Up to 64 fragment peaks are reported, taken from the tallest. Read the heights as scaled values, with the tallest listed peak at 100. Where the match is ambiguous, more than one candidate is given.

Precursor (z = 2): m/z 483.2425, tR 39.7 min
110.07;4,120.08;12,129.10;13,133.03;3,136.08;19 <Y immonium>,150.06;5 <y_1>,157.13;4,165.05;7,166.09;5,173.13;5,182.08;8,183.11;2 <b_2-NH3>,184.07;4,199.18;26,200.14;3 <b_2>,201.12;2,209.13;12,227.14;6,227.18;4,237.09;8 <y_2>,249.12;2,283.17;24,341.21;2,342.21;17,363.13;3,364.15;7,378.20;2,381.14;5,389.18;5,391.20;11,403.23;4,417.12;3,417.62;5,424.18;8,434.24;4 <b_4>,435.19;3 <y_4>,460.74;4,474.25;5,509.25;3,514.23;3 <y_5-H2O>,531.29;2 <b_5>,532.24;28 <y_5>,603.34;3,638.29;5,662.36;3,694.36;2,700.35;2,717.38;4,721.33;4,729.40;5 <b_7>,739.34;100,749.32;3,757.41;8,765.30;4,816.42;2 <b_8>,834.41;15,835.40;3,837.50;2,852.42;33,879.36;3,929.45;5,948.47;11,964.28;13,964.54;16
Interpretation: AKAYPPTSM
Assignment confidence: 99%
PTMs: none
Chemical formula: C43H68N10O13S
Share of listed intensity explained: 15%
Backbone bonds with an ion: 5 of 8
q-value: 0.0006
Protein's organism: Homo sapiens
Precursor neutral mass: 964.470 Da
Order taken from the database: A1-K2, A3-Y4, P6-T7

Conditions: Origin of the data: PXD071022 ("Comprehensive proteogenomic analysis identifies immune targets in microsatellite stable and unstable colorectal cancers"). Sample origin: Homo sapiens. Data were acquired on peptides that had not been treated with a protease. Recorded on Orbitrap Ascend.